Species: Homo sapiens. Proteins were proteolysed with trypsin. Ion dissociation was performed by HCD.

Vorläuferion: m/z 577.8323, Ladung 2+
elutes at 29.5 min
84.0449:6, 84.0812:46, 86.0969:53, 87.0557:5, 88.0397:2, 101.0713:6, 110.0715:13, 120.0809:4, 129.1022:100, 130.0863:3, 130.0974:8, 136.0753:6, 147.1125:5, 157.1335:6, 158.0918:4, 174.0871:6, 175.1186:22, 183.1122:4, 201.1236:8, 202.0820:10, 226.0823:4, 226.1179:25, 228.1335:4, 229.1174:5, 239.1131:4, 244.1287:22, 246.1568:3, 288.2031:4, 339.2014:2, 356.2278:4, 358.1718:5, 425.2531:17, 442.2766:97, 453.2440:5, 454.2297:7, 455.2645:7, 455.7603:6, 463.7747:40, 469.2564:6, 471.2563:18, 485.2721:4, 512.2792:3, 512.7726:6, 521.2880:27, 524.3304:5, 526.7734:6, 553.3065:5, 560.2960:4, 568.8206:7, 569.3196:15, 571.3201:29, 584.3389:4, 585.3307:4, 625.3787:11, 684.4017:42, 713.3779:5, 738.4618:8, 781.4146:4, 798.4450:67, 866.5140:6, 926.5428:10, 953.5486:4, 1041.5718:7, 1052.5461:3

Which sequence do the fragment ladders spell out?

The precursor ion at m/z 577.8323 carries charge 2+, so its neutral mass is 1153.650 Da.

y ladder as read from the C-terminus, with water plus a proton (19.018) as the base:
y1 175.1186: +156.1008 = R
y2 288.2031: +113.0845 = L/I
y4 442.2766: +154.0735 = perhaps G + P (order unknown)
y5 571.3201: +129.0435 = E
y6 684.4017: +113.0816 = L/I
y7 798.4450: +114.0433 = N
y8 926.5428: +128.0978 = K
y9 1041.5718: +115.0290 = D
From the last y ion to the intact peptide (MH+): 113.09 = L/I

b ions read from the N-terminal end; the starting point is a proton (1.007):
b2 229.1174: +228.1101 = perhaps D + L/I, or E + V, or M + P (order unknown)
b4 471.2563: +242.1389 = perhaps E + L/I, or K + N (order unknown)
b5 584.3389: +113.0826 = L/I
b6 713.3779: +129.0390 = E

These steps get as far as LDKNLE[154.0735]LR, leaving the gaps open. Mass does not tell L from I, so L stands for either.

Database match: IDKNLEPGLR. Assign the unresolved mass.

154.0735 = PG (calculated 154.074)
Whole peptide: calculated 1153.646 Da, measured 1153.650.

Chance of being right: 99%
Identified fragments:
442.2766  y4
798.4450  y7
86.0969  L/I immonium
84.0812  K-NH3 immonium
684.4017  y6
463.7747  y8(2+)
571.3201  y5
521.2880  y9(2+)
244.1287  DK internal
175.1186  y1
471.2563  b4
425.2531  y4-NH3
569.3196  p-NH3(2+)
926.5428  y8
201.1236  a2
455.2645  y8-NH3(2+)
1041.5718  y9
454.2297  b4-NH3
568.8206  p-H2O(2+)
512.7726  y9-NH3(2+)
84.0449  E-H2O immonium
229.1174  b2
713.3779  b6
87.0557  N immonium
453.2440  b4-H2O
358.1718  DKN internal
553.3065  y5-H2O
781.4146  y7-NH3
288.2031  y2
228.1335  NL internal
356.2278  KNL internal
584.3389  b5
485.2721  KNLE internal
158.0918  y1-NH3
512.2792  y9-H2O(2+)
88.0397  D immonium
339.2014  b3-H2O